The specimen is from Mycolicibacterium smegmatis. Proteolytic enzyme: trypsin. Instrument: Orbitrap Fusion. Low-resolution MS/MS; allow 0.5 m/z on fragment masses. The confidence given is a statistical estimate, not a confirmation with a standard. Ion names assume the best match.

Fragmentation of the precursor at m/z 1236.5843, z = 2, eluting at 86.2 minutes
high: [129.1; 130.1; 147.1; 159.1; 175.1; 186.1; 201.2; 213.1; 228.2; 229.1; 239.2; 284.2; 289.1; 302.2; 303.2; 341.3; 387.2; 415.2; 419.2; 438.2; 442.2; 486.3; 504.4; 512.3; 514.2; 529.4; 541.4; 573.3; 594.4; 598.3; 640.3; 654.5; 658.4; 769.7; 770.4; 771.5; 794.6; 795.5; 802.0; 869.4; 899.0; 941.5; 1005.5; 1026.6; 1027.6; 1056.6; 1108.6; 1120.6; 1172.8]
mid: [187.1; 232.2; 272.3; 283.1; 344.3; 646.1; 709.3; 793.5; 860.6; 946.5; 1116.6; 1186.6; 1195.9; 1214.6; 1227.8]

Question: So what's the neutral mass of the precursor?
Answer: 2471.154 Da. Working: subtract the proton mass 1.00728 from the m/z, then multiply by 2.

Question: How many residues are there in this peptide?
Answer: 22 residues in total.

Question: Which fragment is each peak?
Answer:
175.1 → y1
289.1 → y2
504.4 → y4
1005.5 → y8
1120.6 → y9
802.0 → y13^2+
187.1 → b2
302.2 → b3
415.2 → b4
514.2 → b5
1227.8 → p-H2O^2+

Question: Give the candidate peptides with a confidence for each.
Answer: ADDLVISGVPFTHDPWM[Oxidation]ASQNR
Est. probability: 99%

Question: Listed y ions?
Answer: y1, y2, y4, y8, y9 and y13.

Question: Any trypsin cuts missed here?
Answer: There are none.

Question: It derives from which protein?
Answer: Oxidoreductase, aldo/keto reductase family (MSMEI_6564, I7FNY1), residues 2 to 23.